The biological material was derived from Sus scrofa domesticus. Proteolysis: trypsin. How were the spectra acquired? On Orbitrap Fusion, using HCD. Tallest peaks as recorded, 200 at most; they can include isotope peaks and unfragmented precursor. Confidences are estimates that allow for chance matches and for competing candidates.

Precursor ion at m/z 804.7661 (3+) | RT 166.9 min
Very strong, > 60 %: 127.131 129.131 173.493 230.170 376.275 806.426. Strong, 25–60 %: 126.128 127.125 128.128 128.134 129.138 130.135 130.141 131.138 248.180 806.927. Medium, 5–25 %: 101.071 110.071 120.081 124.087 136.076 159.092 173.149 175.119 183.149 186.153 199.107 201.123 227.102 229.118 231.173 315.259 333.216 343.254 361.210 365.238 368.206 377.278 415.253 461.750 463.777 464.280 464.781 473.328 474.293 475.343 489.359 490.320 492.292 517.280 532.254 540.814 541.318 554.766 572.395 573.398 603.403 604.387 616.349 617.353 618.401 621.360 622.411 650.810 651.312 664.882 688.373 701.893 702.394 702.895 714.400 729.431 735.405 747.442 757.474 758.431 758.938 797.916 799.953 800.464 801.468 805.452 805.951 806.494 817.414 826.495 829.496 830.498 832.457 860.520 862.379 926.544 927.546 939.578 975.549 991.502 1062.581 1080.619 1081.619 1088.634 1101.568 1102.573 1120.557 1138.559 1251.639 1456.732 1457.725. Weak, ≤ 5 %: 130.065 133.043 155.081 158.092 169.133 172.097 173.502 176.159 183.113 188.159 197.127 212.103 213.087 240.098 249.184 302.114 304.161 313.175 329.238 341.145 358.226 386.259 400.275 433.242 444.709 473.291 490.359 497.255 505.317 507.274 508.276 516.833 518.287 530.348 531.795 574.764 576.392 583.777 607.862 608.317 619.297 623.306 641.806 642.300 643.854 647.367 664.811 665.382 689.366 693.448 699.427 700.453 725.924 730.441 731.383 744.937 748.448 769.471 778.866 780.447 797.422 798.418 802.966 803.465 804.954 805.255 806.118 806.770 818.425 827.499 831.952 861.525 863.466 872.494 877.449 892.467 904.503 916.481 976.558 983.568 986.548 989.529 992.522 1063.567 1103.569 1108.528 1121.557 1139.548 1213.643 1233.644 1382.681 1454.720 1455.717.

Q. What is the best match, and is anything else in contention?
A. [TMT6plex]-ESAVLAWDVPENDGGAPVK[TMT6plex]
Probability: 99%

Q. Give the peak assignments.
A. 126.13 is reporter ion, 127.13 is reporter ion, 127.13 is reporter ion, 128.13 is reporter ion, 128.13 is reporter ion, 129.13 is reporter ion, 129.14 is reporter ion, 130.14 is reporter ion, 130.14 is reporter ion, 131.14 is reporter ion, 159.09 is Imm-W, 230.17 is intact tag, 231.17 is intact tag isotope, 376.28 is y1, 377.28 is y1 isotope, 475.34 is y2, 517.28 is b3, 518.29 is b3 isotope, 572.40 is y3, 573.40 is y3 isotope, 616.35 is b4, 617.35 is b4 isotope, 700.45 is y5, 729.43 is b5, 730.44 is b5 isotope, 757.47 is y6, 800.46 is b6, 801.47 is b6 isotope, 872.49 is y7, 986.55 is b7, 1101.57 is b8, 1102.57 is b8 isotope, 1103.57 is b8 2nd isotope

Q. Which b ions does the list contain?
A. b3, b4, b5, b6, b7 and b8.

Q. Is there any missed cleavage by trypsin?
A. Count: 0.